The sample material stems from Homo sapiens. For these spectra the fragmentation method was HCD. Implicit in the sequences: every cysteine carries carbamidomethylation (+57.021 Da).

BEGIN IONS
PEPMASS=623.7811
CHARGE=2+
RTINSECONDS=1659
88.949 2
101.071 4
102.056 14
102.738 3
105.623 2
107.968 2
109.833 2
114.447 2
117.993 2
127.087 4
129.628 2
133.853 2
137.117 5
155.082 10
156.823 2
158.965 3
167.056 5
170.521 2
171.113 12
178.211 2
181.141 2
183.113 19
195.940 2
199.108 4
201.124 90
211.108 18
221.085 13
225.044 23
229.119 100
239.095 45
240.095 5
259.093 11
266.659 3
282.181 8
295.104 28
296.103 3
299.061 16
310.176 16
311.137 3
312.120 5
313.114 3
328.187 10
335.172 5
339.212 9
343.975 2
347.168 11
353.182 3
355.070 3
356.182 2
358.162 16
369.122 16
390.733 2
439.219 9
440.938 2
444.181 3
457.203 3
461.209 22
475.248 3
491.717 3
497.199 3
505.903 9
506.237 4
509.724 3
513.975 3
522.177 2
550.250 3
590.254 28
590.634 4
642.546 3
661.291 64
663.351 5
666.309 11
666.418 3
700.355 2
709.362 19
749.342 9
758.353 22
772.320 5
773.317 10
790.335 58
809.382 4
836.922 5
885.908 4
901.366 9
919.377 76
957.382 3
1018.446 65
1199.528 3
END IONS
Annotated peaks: 347.168 y3 +GRD | 461.209 y4 +N | 590.254 y5 +E | 661.291 y6 +A | 790.335 y7 +E | 919.377 y8 +E | 1018.446 y9 +V | 509.724 y9²⁺ | 229.119 b2 +EV | 328.187 b3 +V | 444.181 y4-NH3 | 772.320 y7-H2O | 901.366 y8-H2O | 550.250 y10-H2O²⁺ | 211.108 b2-H2O | 310.176 b3-H2O | 439.219 b4-H2O | 102.056 a1 | 201.124 a2 | 259.093 EE internal | 358.162 VEE internal
Proposed peptide: EVVEEAENGRD
Certainty: 99%
PTMs: none; Elemental formula: C49H79N15O23; Calculated monoisotopic mass: 1245.5473 Da; Error: +0.3 ppm; Share of listed intensity explained: 59%; From protein: Prothymosin alpha (PTMA, P06454); Residues: 22-32; Taxon: Homo sapiens; Residues the ladder does not order: E1-V2, G9-D11